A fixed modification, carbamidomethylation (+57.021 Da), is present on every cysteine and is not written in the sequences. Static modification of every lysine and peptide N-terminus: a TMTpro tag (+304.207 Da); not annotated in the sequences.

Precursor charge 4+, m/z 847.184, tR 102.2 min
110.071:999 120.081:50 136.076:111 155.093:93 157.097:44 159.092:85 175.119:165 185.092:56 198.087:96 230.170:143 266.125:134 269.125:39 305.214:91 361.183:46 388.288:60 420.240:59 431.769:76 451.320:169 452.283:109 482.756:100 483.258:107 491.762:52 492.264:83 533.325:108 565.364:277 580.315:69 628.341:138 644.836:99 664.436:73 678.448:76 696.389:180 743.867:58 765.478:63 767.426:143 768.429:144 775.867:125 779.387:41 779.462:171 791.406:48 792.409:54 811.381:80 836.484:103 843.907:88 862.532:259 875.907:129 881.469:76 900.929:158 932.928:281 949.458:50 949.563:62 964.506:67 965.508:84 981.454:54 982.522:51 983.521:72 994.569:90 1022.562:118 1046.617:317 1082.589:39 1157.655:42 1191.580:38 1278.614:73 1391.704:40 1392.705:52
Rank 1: FIVDGWHEM[Oxidation]DAENPLHQPSPSLNK, confident
PTMs: oxidation on M9; Theoretical neutral mass: 3384.7058 Da; Explained intensity: 59%; Bond coverage: 19 of 23; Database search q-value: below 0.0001; Protein: Hydroxyacyl-coenzyme A dehydrogenase, mitochondrial (HADH, Q16836); Species: Homo sapiens; Neutral mass: 3384.707 Da; Residues whose order the peaks leave open: M9-D10, L15-Q17, L22-N23
Peak labels:
110.071 999 imm(H)
120.081 50 imm(F)
136.076 111 ?
155.093 93 ?
157.097 44 int. PS-CO
159.092 85 imm(W)
175.119 165 ?
185.092 56 int. PS
198.087 96 ?
230.170 143 ?
266.125 134 int. HQ
269.125 39 ?
305.214 91 intact tag
361.183 46 ?
388.288 60 ?
420.240 59 ?
431.769 76 y5++
451.320 169 y1
452.283 109 b1
482.756 100 ?
483.258 107 ?
491.762 52 ?
492.264 83 ?
533.325 108 ?
565.364 277 b2
580.315 69 b7++
628.341 138 ?
644.836 99 b8++
664.436 73 b3
678.448 76 y3
696.389 180 ?
743.867 58 ?
765.478 63 y4
767.426 143 ?
768.429 144 ?
775.867 125 b10++
779.387 41 ?
779.462 171 b4
791.406 48 ?
792.409 54 ?
811.381 80 b11++
836.484 103 b5
843.907 88 ?
862.532 259 y5
875.907 129 b12++
881.469 76 ?
900.929 158 ?
932.928 281 b13++
949.458 50 ?
949.563 62 y6
964.506 67 ?
965.508 84 ?
981.454 54 b14++
982.522 51 ?
983.521 72 ?
994.569 90 a6
1022.562 118 b6
1046.617 317 y7
1082.589 39 ?
1157.655 42 y8-NH3
1191.580 38 ?
1278.614 73 ?
1391.704 40 ?
1392.705 52 ?
Further peaks fit a co-eluting peptide: DLYANTVLSGGTTM[Oxidation]YPGIADR/3 at m/z 845.76, with 175.119: y1; 361.183: y3; 533.325: b2; 628.341: y6; 696.389: b3; 767.426: b4; 791.406: y7; 881.469: b5; 982.522: b6

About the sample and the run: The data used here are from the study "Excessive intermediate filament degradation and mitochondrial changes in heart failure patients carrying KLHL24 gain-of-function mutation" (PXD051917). The sample material stems from Homo sapiens. Proteolysis was carried out with trypsin. The peptide ions were fragmented by HCD; the mass spectrometer was Orbitrap Exploris 480.